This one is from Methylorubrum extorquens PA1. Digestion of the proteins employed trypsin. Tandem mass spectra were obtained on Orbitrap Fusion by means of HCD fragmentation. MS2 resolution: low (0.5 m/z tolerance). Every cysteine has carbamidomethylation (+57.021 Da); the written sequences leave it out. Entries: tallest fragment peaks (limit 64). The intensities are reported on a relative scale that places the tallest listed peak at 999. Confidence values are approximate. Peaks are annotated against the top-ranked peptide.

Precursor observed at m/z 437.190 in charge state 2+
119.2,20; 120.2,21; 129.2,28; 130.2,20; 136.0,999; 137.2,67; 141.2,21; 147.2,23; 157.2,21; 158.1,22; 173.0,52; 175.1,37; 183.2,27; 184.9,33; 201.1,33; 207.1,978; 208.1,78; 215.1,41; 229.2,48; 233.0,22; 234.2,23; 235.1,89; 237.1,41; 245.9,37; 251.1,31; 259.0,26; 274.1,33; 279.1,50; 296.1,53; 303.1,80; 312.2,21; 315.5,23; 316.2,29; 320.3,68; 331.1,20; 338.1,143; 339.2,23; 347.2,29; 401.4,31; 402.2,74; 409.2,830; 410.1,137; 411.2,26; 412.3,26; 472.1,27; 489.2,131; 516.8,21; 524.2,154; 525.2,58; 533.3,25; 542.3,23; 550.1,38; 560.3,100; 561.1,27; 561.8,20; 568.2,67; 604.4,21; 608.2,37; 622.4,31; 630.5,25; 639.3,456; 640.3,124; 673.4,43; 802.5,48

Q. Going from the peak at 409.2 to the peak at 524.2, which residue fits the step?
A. The spacing of 115.0 matches aspartate (D), whose residue mass is 115.0.

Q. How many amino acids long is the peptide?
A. It contains 7 residues.

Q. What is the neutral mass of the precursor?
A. The expression (m/z − 1.00728) × 2 evaluates to 872.365 Da.

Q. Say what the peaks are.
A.
| m/z | ion |
|---|---|
| 409.2 | y3 |
| 524.2 | y4 |
| 639.3 | y5 |
| 235.1 | b2 |
| 229.2 | y2-NH3 |
| 207.1 | a2 |
| 136.0 | imm Y |
| 410.1 | y3 M+1 |
| 525.2 | y4 M+1 |
| 640.3 | y5 M+1 |

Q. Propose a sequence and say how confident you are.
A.
* AYDDYRA [0.99]

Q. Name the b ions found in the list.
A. b2.